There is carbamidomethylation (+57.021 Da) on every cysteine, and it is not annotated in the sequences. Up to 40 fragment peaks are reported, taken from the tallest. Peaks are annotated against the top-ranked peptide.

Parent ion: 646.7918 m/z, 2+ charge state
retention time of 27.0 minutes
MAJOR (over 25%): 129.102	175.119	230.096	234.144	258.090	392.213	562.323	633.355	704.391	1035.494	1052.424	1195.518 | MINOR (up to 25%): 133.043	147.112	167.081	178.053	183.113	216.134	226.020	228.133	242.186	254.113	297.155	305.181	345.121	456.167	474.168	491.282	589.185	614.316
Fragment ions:
ion	m/z
y1 +K	147.112
y2 +S	234.144
y3 +A	305.181
y4 +S	392.213
y5 +V	491.282
y6 +A	562.323
y7 +A	633.355
y8 +A	704.391
y11 +SED	1035.494
y12 +C	1195.518
b2 +PC	258.090
b3 +S	345.121
b4 +E	474.168
b5 +D	589.185
y1-H2O	129.102
y2-H2O	216.134
a2	230.096
imm C(cam)	133.043
Proposed peptide: PCSEDAAAVSASK
Confidence: 99%
Runners-up: none
PTMs: only the fixed ones
Formula: C51H85N15O22S
Error: -1.8 ppm
Intensity explained: 77%
Protein: Deoxyuridine 5'-triphosphate nucleotidohydrolase (Dut, Q9CQ43)
Measured neutral mass: 1291.569 Da

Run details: Sample origin: Mus musculus. The sample: material: neural stem cell line from fetal forebrain. The digest was prepared with trypsin. What were the spectra measured on? Q Exactive.